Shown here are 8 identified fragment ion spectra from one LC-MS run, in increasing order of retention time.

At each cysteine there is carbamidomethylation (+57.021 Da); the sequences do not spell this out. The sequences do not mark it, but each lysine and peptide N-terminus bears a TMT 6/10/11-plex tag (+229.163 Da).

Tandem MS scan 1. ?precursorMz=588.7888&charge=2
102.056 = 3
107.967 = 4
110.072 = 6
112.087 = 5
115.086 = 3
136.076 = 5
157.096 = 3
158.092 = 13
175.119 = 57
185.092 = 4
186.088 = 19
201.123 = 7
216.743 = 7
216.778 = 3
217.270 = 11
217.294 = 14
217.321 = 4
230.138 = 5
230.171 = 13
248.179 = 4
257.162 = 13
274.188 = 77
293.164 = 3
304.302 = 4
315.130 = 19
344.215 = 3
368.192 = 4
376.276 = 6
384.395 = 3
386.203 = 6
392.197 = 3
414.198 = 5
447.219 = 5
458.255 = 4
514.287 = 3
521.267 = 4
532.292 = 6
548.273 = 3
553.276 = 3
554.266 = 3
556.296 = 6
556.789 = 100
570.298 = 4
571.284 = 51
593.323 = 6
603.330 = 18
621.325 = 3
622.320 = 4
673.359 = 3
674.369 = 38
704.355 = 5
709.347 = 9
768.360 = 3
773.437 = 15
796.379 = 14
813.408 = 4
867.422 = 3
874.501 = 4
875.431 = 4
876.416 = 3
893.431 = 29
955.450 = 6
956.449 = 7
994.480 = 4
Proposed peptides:
  NNYM(ox)YAR, 0.90
Modifications: oxidation on M4
Elemental formula: C48[13C]4H78N13[15N]O15S
Protein's organism: Rattus norvegicus
Peak labels: 112.087 is imm. R-NH3, 136.076 is imm. Y, 158.092 is y1-NH3, 175.119 is y1, 230.171 is intact tag, 344.215 is b1, 392.197 is y3-NH3, 458.255 is b2, 556.789 is precursor-CH4SO^2+, 593.323 is a3, 621.325 is b3, 704.355 is b4-CH4SO, 768.360 is b4, 867.422 is b5-CH4SO

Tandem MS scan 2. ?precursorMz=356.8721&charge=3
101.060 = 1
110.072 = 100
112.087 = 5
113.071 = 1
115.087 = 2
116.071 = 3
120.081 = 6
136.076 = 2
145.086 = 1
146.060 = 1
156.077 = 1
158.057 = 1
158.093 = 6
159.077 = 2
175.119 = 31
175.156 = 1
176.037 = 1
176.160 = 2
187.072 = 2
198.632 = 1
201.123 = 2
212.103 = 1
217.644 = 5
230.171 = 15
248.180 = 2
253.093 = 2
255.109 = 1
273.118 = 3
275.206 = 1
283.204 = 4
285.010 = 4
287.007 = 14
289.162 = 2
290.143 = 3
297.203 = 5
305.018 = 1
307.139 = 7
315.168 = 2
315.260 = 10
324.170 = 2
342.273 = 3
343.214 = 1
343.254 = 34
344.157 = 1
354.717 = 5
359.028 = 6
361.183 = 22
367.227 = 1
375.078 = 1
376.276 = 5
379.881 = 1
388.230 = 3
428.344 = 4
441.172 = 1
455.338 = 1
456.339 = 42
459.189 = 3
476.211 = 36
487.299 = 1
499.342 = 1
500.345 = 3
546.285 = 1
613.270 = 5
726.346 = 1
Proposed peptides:
  ILHDADR, 0.99
Modifications: only the fixed ones
Elemental formula: C43[13C]4H78N13[15N]O14
Protein's organism: Rattus norvegicus
Peak labels: 110.072 is imm. H, 112.087 is imm. R-NH3, 158.093 is y1-NH3, 159.077 is int DA-CO, 175.119 is y1, 187.072 is int DA, 230.171 is intact tag, 253.093 is int HD, 273.118 is y2-NH3, 290.143 is y2, 297.203 is b3^2+, 307.139 is y5^2+, 315.260 is a1, 343.254 is b1, 344.157 is y3-NH3, 354.717 is b4^2+, 361.183 is y3, 428.344 is a2, 456.339 is b2, 476.211 is y4, 613.270 is y5

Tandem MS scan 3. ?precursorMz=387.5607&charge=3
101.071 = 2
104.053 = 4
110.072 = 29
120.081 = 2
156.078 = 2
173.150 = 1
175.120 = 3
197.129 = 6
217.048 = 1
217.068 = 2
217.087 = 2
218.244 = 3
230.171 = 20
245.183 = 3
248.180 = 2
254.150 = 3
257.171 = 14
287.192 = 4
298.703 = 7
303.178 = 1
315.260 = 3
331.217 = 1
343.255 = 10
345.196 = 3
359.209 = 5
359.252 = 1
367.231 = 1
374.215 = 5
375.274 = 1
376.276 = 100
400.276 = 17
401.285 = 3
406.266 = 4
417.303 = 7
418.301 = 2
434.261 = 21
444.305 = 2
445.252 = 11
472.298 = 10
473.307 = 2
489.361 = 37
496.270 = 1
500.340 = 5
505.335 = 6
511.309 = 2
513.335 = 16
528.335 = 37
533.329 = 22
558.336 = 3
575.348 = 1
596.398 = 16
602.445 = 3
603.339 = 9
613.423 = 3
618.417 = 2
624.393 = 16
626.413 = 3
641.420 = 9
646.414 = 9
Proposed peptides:
  EIMIAAQR, 0.90
Modifications: only the fixed ones
Elemental formula: C47[13C]4H90N13[15N]O14S
Protein's organism: Rattus norvegicus
Peak labels: 101.071 is imm. Q, 104.053 is imm. M, 175.120 is y1, 230.171 is intact tag, 303.178 is y2, 331.217 is a1, 345.196 is y6^2+, 359.209 is b1, 374.215 is y3, 444.305 is a2, 445.252 is y4, 472.298 is b2, 558.336 is y5, 575.348 is a3, 603.339 is b3

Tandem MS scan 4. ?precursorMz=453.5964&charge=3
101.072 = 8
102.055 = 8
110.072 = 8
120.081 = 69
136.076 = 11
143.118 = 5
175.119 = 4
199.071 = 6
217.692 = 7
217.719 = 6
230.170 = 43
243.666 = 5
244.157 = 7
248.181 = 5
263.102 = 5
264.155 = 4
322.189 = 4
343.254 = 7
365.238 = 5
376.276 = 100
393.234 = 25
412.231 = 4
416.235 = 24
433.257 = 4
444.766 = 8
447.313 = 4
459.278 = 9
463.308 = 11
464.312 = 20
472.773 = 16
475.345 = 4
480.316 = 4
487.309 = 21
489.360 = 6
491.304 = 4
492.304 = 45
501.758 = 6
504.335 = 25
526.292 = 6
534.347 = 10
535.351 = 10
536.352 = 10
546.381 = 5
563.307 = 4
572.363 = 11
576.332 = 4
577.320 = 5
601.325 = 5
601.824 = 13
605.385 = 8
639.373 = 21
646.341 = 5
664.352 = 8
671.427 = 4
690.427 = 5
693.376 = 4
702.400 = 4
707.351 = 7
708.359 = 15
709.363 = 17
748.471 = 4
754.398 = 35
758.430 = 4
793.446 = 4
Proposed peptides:
  YVFDTQK, 0.99
Modifications: only the fixed ones
Elemental formula: C58[13C]8H101N11[15N]2O17
Protein's organism: Rattus norvegicus
Peak labels: 101.072 is imm. Q, 120.081 is imm. F, 136.076 is imm. Y, 230.170 is intact tag, 244.157 is y2-NH3^2+, 263.102 is int FD, 365.238 is a1, 376.276 is y1, 393.234 is b1, 464.312 is a2, 487.309 is y2-NH3, 492.304 is b2, 504.335 is y2, 605.385 is y3, 639.373 is b3, 702.400 is y4-H2O, 754.398 is b4

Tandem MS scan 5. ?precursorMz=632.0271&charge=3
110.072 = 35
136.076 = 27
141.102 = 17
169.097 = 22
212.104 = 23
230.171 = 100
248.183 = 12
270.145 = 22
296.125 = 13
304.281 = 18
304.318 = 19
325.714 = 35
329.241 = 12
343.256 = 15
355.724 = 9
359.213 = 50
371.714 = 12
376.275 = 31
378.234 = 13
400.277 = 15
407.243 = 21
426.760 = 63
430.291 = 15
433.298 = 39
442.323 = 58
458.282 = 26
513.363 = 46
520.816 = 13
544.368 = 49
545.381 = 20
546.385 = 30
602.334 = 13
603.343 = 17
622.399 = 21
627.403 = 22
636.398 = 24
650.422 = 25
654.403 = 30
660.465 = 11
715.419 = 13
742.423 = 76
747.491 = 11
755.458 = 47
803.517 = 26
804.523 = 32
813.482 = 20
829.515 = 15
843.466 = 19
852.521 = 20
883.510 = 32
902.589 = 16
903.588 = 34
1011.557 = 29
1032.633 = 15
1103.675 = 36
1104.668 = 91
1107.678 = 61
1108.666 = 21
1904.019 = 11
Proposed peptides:
  LVPDTQPATPAVSNVR, 0.90
Modifications: only the fixed ones
Elemental formula: C80[13C]4H141N22[15N]O26
Peak labels: 230.171 is intact tag, 270.145 is int PAT, 343.256 is b1, 371.714 is y7^2+, 442.323 is b2, 636.398 is b4-H2O, 654.403 is b4, 742.423 is y7, 755.458 is b5, 843.466 is y8, 883.510 is b6, 1011.557 is y10
Likely co-fragmented peptide: EVGSIIGK, 2+, precursor 630.90. Ions: 376.275 is y1, 433.298 is y2, 458.282 is b2, 546.385 is y3, 602.334 is b4, 715.419 is b5, 803.517 is y6, 902.589 is y7

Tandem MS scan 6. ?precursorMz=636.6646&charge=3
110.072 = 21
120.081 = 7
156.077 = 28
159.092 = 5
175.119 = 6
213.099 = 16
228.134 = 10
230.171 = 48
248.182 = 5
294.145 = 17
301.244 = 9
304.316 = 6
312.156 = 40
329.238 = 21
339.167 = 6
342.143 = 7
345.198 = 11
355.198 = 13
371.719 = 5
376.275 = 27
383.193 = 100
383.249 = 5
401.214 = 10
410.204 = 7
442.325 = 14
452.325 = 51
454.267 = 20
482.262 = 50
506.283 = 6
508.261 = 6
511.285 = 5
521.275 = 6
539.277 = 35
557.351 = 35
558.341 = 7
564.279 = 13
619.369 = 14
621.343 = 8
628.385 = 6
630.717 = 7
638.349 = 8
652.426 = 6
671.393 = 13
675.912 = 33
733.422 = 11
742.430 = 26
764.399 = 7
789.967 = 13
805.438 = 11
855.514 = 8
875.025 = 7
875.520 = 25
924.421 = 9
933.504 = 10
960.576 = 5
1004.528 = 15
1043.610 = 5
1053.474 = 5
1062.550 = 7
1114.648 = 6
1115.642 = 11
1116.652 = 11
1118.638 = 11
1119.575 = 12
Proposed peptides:
  QAEIAIECSIYPER, 0.90
Modifications: only the fixed ones
Elemental formula: C80[13C]4H135N20[15N]O27S
Protein's organism: Rattus norvegicus
Peak labels: 175.119 is y1, 230.171 is intact tag, 401.214 is y3, 564.279 is y4, 671.393 is b4, 742.430 is b5, 764.399 is y6, 855.514 is b6, 924.421 is y7, 1053.474 is y8

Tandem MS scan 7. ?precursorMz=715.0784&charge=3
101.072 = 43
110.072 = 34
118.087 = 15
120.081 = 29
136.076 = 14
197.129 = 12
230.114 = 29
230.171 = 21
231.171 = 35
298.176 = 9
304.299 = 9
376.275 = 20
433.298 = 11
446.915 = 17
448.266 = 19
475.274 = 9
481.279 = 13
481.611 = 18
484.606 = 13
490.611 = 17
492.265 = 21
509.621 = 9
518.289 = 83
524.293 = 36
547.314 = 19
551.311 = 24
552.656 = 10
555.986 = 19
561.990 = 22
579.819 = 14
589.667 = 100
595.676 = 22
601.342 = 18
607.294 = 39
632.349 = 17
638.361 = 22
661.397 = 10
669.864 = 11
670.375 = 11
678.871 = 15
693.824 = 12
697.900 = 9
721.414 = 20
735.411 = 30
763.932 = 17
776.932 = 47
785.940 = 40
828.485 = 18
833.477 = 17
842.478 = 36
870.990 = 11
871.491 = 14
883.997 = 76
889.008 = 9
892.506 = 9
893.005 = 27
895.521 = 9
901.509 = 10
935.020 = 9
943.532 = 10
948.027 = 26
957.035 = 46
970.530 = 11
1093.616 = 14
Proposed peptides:
  FDDHKGPTITLTQIV, 0.99
Modifications: only the fixed ones
Elemental formula: C92[13C]8H161N21[15N]2O28
Protein's organism: Rattus norvegicus
Peak labels: 101.072 is imm. Q, 110.072 is imm. H, 118.087 is y1, 120.081 is imm. F, 230.114 is int TQ, 230.171 is intact tag, 231.171 is y2, 492.265 is b2, 551.311 is b5^2+, 579.819 is b6^2+, 589.667 is y14^3+, 607.294 is b3, 669.864 is b8-H2O^2+, 678.871 is b8^2+, 735.411 is b9^2+, 776.932 is b10-H2O^2+, 785.940 is b10^2+, 833.477 is b11-H2O^2+, 842.478 is b11^2+, 883.997 is y14^2+, 893.005 is b12^2+, 948.027 is b13-H2O^2+, 957.035 is b13^2+

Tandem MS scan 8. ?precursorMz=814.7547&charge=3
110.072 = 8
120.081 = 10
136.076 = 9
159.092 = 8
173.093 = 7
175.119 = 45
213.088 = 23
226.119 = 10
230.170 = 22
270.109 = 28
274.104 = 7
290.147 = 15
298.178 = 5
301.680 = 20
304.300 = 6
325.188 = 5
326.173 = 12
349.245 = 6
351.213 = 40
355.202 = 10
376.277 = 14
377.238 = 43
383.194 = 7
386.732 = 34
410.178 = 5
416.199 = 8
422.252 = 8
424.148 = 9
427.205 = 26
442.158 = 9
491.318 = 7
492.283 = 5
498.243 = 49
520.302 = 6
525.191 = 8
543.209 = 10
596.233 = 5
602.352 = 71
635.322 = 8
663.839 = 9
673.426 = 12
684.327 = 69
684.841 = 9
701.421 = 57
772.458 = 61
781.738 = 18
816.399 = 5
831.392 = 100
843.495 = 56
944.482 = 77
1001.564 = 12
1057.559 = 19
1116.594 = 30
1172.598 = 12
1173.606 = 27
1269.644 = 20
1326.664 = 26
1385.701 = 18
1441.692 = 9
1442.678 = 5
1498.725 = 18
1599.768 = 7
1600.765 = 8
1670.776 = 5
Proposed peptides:
  FPQVAATGDGPDIIFWAHDR, 0.99
Modifications: only the fixed ones
Elemental formula: C110[13C]4H165N28[15N]O31
Protein's organism: Escherichia coli
Peak labels: 110.072 is imm. H, 120.081 is imm. F, 159.092 is imm. W, 173.093 is int AT, 175.119 is y1, 213.088 is int PD, 226.119 is int PQ, 230.170 is intact tag, 270.109 is int DGP, 274.104 is int TGD, 290.147 is y2, 325.188 is int PQV, 326.173 is int PDI, 349.245 is a1, 377.238 is b1, 383.194 is int GPDI, 410.178 is y3-NH3, 416.199 is y6^2+, 427.205 is y3, 498.243 is y4, 602.352 is b3, 635.322 is y10^2+, 663.839 is y11^2+, 673.426 is a4, 684.327 is y5, 701.421 is b4, 772.458 is b5, 831.392 is y6, 843.495 is b6, 944.482 is y7, 1001.564 is b8, 1057.559 is y8, 1116.594 is b9, 1172.598 is y9, 1173.606 is b10, 1269.644 is y10, 1326.664 is y11, 1385.701 is b12, 1441.692 is y12, 1498.725 is y13, 1599.768 is y14, 1600.765 is y14 isotope

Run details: The sample under study is from Rattus norvegicus. Sample conditions: material: adenohypophysis; multiplexed conditions: negative control and GnRH (gonadorelin) treated. The peptides come from proteins digested with trypsin. Spectra were recorded on Q Exactive HF using HCD fragmentation.